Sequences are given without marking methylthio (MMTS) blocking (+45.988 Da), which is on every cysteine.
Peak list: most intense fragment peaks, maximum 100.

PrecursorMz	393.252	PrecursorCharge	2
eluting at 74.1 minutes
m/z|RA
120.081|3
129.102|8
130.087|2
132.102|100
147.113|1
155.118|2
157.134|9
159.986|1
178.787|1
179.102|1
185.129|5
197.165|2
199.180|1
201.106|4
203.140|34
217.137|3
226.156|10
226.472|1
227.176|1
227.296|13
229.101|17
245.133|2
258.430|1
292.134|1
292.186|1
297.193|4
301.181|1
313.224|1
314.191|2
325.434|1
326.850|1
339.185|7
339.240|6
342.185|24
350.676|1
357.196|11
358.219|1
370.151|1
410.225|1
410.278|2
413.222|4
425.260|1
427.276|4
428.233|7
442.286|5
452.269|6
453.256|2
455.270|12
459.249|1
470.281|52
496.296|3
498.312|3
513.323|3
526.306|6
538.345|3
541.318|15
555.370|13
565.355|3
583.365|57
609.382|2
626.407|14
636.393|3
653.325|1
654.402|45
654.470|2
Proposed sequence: KPMILAL (confidence 95%)
PTMs: none
Chemical formula: C37H68N8O8S
Theoretical neutral mass: 784.4881 Da
Cleavages seen: 5 of 6
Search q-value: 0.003
Observed mass: 784.489 Da
Stretches of unproven order: K1-P2
Peak identities: y1 132.102, b5 583.365, b4 470.281, b6 654.402, y2 203.140, int(PMI) 342.185, int(PM) 229.101, a6 626.407, a5 555.370, int(PMIL) 455.270, b3 357.196, b2 226.156, b3-H2O 339.185, b4-H2O 452.269, int(PMILA) 526.306, y2-H2O 185.129, a4 442.286, int(PM-CO) 201.106, b6-H2O 636.393, int(MI-CO) 217.137, b5-H2O 565.355, int(MI) 245.133, b4-NH3 453.256, int(IL) 227.176, int(IL-CO) 199.180, int(MIL) 358.219, b5(2+) 292.186

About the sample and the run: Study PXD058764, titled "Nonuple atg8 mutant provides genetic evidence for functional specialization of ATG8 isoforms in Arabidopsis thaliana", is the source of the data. The specimen is from Arabidopsis thaliana. Digested with trypsin. Instrument used: Orbitrap Exploris 480. Fragmentation used: HCD.